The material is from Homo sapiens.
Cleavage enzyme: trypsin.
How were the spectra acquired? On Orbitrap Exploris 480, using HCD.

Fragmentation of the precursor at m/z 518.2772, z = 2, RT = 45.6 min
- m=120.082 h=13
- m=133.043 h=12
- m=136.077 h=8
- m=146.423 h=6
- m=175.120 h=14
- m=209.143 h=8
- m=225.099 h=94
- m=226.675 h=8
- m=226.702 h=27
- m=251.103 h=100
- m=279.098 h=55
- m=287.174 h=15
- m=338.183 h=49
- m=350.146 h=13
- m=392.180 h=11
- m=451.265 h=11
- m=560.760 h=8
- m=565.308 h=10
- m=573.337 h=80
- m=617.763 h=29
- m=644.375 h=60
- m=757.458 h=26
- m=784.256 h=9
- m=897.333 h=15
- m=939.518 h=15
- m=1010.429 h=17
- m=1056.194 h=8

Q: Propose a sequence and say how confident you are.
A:
#1 DYLAPTTVR - confident

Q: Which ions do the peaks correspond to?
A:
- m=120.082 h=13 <?>
- m=133.043 h=12 <?>
- m=136.077 h=8 <imm(Y)>
- m=146.423 h=6 <?>
- m=175.120 h=14 <y1>
- m=209.143 h=8 <?>
- m=225.099 h=94 <?>
- m=226.675 h=8 <?>
- m=226.702 h=27 <?>
- m=251.103 h=100 <a2>
- m=279.098 h=55 <b2>
- m=287.174 h=15 <y5(2+)>
- m=338.183 h=49 <?>
- m=350.146 h=13 <?>
- m=392.180 h=11 <b3>
- m=451.265 h=11 <?>
- m=560.760 h=8 <?>
- m=565.308 h=10 <?>
- m=573.337 h=80 <y5>
- m=617.763 h=29 <?>
- m=644.375 h=60 <y6>
- m=757.458 h=26 <y7>
- m=784.256 h=9 <?>
- m=897.333 h=15 <?>
- m=939.518 h=15 <?>
- m=1010.429 h=17 <?>
- m=1056.194 h=8 <?>

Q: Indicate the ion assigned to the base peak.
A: m/z 251.103 is identified as a2, representing the first 2 residues (DY), charge 1+, minus CO.

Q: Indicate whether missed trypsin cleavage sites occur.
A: None.

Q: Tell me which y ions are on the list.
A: y1, y5, y6 and y7.